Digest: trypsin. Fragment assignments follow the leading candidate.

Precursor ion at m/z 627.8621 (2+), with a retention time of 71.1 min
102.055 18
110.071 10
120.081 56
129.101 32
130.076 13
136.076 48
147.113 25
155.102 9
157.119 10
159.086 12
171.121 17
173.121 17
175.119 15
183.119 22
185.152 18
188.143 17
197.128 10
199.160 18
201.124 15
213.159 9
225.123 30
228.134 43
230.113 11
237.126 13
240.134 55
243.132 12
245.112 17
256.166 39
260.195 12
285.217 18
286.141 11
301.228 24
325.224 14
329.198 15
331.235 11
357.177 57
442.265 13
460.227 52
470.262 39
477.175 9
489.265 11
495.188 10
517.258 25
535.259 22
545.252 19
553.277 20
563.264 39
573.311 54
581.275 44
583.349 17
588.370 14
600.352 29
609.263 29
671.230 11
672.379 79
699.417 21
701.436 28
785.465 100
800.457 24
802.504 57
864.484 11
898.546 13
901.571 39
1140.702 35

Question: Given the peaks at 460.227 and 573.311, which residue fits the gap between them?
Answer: The separation is 113.084, consistent with leucine or isoleucine (L/I) at residue mass 113.084.

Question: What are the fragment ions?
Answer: 175.12 y1 +R | 460.23 y5 | 573.31 y6 +L | 672.38 y7 +V | 785.47 y8 +L | 898.55 y9 +I | 243.13 b2 +(ac)-SL | 357.18 b3 +N | 470.26 b4 +I | 583.35 b5 +L | 225.12 b2-H2O | 102.06 a1 | 442.27 a4

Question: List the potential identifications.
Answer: (ac)-SLNILVLGNGGR (99%)

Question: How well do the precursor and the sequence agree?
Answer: The theoretical m/z is 627.8619, which gives an error of +0.4 ppm.